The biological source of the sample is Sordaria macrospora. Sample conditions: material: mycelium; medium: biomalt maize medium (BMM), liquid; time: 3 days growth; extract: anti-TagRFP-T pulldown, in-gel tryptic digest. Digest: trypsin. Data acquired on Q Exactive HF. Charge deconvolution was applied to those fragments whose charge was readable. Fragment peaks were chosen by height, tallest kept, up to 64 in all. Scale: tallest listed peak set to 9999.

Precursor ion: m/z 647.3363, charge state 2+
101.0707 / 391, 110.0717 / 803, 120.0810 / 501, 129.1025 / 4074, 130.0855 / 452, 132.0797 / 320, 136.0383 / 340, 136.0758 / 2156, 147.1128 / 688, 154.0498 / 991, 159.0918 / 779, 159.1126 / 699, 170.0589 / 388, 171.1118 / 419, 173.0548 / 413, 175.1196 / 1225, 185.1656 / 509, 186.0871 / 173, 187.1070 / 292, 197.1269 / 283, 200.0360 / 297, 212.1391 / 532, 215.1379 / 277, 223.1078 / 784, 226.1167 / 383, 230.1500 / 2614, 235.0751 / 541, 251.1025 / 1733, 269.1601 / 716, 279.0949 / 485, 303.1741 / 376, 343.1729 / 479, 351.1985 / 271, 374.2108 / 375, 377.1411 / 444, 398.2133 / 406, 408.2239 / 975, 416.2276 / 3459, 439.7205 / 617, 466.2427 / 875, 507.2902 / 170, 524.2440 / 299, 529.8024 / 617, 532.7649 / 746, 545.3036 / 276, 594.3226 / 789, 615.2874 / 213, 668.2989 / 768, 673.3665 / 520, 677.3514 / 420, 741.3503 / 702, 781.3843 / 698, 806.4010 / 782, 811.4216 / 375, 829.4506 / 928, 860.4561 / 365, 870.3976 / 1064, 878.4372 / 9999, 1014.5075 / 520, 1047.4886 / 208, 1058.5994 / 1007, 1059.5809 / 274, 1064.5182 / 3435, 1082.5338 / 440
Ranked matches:
  TKWPLSDYQR - high, 90%
Mods: none
Formula: C59H88N16O17
Monoisotopic mass: 1292.6513 Da
Intensity explained: 51%
Bond coverage: 7 of 9
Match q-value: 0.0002
Source protein: Acetolactate synthase (SMACR_01814, A0A8S9A3I5)
Protein positions: 456-465
Precursor neutral mass: 1292.658 Da
Stretches of unproven order: T1-K2, S6-D7
Marked peaks: y7 = 878.4372 | b3 = 416.2276 | y8 = 1064.5182 | b2 = 230.1500 | immonium Y = 136.0758 | y1 = 175.1196 | y3 = 466.2427 | immonium W = 159.0918 | y5 = 668.2989 | y8++ = 532.7649 | y6 = 781.3843 | y7++ = 439.7205 | b2-H2O = 212.1391 | b3-H2O = 398.2133 | immonium Q = 101.0707 | y2 = 303.1741 | y8-NH3++ = 524.2440 | y8-NH3 = 1047.4886